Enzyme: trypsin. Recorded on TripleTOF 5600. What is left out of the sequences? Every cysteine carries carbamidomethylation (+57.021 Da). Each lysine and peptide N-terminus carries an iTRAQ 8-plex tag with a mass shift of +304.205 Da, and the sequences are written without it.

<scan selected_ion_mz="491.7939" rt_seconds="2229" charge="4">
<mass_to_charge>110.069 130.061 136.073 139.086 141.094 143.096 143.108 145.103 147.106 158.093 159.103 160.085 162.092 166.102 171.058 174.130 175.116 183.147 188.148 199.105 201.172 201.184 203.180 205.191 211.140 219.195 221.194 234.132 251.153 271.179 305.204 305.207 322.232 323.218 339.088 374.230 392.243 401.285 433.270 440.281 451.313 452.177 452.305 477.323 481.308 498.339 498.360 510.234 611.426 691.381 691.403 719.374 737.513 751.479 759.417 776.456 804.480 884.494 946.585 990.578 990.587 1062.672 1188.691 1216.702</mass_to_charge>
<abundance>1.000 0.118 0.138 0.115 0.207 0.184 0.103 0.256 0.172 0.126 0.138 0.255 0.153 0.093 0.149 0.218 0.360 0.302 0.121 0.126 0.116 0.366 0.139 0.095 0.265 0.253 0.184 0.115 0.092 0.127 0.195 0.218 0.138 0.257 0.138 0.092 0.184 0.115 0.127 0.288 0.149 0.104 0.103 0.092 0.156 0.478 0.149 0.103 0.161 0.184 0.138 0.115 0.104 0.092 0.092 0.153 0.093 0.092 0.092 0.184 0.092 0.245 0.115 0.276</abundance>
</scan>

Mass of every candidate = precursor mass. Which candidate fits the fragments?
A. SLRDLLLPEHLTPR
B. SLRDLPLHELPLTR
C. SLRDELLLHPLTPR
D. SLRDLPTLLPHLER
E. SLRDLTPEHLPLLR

Option E. For the b and y ions, the match counts are 4 for A, 4 for B, 6 for C, 4 for D and 9 for E.

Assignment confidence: near certain, 99%
Peak assignments: 110.069 [immonium H] | 158.093 [y1-NH3] | 175.116 [y1] | 271.179 [y2-NH3] | 392.243 [b1] | 401.285 [y3] | 481.308 [y4-NH3] | 498.339 [y4] | 611.426 [y5] | 759.417 [b4-NH3] | 776.456 [b4] | 990.587 [b6] | 1188.691 [y10] | 1216.702 [b8]